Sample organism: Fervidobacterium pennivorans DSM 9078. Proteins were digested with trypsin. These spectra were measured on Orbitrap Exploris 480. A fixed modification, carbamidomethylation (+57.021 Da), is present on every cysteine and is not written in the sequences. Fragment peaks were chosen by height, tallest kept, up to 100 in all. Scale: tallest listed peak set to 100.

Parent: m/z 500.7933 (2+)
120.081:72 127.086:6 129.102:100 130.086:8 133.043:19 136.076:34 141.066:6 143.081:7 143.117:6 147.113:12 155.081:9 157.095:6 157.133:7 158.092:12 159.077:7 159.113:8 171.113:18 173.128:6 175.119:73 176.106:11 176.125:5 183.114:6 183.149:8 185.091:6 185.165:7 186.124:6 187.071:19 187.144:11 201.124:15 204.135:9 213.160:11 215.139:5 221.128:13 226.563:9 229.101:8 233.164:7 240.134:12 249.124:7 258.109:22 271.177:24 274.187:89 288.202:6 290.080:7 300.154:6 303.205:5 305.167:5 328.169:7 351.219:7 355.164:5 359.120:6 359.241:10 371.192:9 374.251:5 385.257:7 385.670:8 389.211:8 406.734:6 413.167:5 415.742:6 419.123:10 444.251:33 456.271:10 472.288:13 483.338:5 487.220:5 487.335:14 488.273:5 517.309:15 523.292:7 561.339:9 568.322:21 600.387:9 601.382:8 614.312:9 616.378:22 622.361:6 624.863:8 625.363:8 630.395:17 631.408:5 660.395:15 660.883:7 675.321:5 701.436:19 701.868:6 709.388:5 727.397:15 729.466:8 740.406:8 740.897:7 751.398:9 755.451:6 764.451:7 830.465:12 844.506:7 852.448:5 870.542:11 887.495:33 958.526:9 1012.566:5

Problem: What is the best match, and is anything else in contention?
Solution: IGEALKDVR
Estimated confidence: 99%

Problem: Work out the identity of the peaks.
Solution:
  175.119 y1
  274.187 y2
  389.211 y3
  517.309 y4
  630.395 y5
  701.436 y6
  351.219 y6(2+)
  830.465 y7
  415.742 y7(2+)
  887.495 y8
  444.251 y8(2+)
  171.113 b2
  300.154 b3
  371.192 b4
  727.397 b7
  158.092 y1-NH3
  406.734 y7-H2O(2+)
  709.388 b7-H2O
  143.117 a2
  258.109 int GEA

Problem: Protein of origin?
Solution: Oxidoreductase, aryl-alcohol dehydrogenase like protein (Ferpe_1197, H9UCP2), residues 66 to 74.

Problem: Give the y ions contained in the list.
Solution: y1, y2, y3, y4, y5, y6, y7 and y8.

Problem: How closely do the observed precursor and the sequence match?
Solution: We calculate m/z 500.7929, so the error is +0.8 ppm.

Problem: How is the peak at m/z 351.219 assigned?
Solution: Peak at m/z 351.219, assigned y6(2+): the last 6 residues (ALKDVR), charge 2+.